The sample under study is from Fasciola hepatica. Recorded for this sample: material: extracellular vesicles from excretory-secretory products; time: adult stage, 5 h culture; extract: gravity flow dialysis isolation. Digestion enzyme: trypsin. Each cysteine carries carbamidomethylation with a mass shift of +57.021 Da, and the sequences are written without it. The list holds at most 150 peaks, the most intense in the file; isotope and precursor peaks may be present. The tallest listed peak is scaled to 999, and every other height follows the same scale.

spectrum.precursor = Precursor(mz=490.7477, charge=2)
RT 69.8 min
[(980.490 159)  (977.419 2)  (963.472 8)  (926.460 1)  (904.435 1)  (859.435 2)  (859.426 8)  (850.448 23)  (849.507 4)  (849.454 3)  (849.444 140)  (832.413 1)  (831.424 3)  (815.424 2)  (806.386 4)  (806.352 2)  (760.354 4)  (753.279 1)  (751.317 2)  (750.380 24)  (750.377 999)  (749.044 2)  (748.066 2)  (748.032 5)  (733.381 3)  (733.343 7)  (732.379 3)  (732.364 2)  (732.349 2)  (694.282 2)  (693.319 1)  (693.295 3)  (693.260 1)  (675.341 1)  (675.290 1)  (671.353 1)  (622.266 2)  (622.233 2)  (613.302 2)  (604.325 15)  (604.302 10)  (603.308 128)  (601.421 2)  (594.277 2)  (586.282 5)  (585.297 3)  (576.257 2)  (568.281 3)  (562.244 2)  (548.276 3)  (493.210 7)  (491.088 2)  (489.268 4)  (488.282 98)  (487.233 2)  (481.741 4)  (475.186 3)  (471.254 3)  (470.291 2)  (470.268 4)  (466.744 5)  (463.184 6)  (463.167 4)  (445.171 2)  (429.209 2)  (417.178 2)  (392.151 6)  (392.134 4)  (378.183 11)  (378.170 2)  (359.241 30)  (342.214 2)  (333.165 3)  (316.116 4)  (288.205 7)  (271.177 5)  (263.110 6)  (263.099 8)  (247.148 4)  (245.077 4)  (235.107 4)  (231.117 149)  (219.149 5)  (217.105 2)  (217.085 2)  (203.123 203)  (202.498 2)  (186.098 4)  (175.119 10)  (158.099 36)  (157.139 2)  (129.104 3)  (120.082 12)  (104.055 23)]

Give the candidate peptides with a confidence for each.
MVFDEAIR
Reliability: 99%

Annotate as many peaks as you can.
m/z 120.082: imm F
m/z 175.119: y1
m/z 203.123: a2
m/z 231.117: b2
m/z 245.077: int DE
m/z 271.177: y2-17
m/z 288.205: y2
m/z 342.214: y3-17
m/z 359.241: y3
m/z 378.183: b3
m/z 463.184: int FDEA
m/z 470.268: y4-18
m/z 471.254: y4-17
m/z 481.741: precursor-18^2
m/z 488.282: y4
m/z 493.210: b4
m/z 585.297: y5-18
m/z 586.282: y5-17
m/z 603.308: y5
m/z 693.295: b6
m/z 732.364: y6-18
m/z 733.343: y6-17
m/z 750.377: y6
m/z 832.413: y7-17
m/z 849.444: y7
m/z 850.448: y7 iso1
m/z 980.490: precursor

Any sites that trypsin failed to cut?
There are none.

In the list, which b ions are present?
b2, b3, b4 and b6.

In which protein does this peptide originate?
Ras C3 botulinum toxin substrate 1 (D915_003104, A0A4E0RED5), residues 167 to 174.